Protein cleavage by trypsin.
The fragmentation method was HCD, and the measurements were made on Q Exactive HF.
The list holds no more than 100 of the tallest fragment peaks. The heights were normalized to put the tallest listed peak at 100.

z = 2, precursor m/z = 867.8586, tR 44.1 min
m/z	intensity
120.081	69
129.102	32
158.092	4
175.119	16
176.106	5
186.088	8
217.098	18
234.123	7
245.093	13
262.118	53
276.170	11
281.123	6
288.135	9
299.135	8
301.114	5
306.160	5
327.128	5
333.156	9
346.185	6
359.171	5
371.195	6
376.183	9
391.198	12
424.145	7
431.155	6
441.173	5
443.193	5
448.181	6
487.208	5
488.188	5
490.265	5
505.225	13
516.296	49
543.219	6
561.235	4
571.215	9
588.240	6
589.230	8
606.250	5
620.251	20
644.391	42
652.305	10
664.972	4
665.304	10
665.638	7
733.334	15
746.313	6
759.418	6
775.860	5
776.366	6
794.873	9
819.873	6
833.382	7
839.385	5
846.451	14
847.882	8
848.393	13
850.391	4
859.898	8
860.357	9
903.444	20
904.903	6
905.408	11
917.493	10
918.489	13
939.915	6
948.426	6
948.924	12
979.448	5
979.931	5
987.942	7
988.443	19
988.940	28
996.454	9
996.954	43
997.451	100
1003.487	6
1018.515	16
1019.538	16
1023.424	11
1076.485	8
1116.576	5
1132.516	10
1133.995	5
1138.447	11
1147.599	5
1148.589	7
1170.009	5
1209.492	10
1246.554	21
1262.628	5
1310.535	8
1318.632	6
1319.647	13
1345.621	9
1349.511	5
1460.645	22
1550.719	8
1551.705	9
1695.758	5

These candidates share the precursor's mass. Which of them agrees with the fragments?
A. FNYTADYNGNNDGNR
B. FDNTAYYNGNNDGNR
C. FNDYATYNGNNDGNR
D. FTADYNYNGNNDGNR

Option: A; peptide: FNYTADYNGNNDGNR.

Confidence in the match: very high, 99%
Marked peaks: 120.081 immonium F; 158.092 y1-NH3; 175.119 y1; 234.123 a2; 245.093 b2-NH3; 262.118 b2; 346.185 y3; 443.193 y4-H2O; 746.313 y7; 860.357 y8; 1023.424 y9; 1138.447 y10; 1209.492 y11; 1310.535 y12